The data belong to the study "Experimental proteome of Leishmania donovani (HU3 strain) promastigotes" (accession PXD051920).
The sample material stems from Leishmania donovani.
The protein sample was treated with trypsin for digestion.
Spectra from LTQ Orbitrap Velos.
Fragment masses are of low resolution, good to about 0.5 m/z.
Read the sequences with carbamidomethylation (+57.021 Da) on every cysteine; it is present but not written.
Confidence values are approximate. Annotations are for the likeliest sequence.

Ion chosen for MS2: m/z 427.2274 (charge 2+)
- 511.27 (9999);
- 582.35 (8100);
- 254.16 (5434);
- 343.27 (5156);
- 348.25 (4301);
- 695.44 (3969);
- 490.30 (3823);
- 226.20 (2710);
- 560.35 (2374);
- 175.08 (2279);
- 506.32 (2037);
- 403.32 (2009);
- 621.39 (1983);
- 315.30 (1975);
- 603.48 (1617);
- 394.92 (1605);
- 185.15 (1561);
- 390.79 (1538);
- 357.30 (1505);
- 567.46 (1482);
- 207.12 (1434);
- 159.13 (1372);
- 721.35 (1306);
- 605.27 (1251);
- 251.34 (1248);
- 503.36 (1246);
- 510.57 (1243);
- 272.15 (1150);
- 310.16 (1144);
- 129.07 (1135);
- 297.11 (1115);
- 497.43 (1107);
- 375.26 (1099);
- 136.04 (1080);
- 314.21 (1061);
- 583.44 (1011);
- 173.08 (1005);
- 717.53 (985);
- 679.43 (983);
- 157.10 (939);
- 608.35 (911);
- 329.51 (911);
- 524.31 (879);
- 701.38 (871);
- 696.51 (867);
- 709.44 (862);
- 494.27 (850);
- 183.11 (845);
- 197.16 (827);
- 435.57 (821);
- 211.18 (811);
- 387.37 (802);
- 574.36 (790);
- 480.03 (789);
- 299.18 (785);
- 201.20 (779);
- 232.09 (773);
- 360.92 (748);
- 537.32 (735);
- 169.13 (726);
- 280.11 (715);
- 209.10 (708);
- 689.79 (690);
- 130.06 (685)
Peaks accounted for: [(348.25, "y(3)"), (511.27, "y(4)"), (582.35, "y(5)"), (695.44, "y(6)"), (159.13, "b(2)"), (272.15, "b(3)"), (343.27, "b(4)"), (506.32, "b(5)"), (494.27, "y(4)-NH3"), (254.16, "b(3)-H2O"), (136.04, "Imm-Y"), (583.44, "y(5) isotope"), (696.51, "y(6) isotope")]
Peptide matches: {"GTLAYSNK": "almost certain"}
Mods: none; Precursor error: +7.2 ppm; Explained intensity: 42%; Residues the ladder does not order: G1-T2, S6-K8